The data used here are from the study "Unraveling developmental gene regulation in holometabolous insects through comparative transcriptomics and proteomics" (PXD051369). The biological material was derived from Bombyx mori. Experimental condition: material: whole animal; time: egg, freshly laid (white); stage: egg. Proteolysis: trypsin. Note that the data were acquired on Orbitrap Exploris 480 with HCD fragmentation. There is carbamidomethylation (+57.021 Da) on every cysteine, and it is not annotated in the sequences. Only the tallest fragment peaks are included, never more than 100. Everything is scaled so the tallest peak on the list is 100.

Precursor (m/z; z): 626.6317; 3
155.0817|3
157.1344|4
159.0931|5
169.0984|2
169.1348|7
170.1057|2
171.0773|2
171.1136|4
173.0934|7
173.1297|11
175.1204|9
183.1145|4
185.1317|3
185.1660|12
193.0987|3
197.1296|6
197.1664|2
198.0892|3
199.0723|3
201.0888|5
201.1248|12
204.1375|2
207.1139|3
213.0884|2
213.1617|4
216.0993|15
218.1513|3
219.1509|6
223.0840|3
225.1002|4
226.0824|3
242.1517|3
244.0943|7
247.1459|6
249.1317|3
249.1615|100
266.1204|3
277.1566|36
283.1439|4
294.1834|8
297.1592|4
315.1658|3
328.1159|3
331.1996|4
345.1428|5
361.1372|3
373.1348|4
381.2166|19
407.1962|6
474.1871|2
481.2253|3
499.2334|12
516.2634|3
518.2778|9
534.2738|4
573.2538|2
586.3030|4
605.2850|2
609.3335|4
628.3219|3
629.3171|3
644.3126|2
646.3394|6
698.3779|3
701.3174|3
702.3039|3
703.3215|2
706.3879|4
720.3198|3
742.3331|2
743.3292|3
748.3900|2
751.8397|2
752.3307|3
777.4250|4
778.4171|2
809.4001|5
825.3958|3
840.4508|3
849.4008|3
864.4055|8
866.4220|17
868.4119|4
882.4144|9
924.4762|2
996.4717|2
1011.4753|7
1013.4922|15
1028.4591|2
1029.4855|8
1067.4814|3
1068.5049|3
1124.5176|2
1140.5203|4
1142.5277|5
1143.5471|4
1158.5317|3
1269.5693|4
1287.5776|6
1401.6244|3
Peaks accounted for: -
Assignment: none found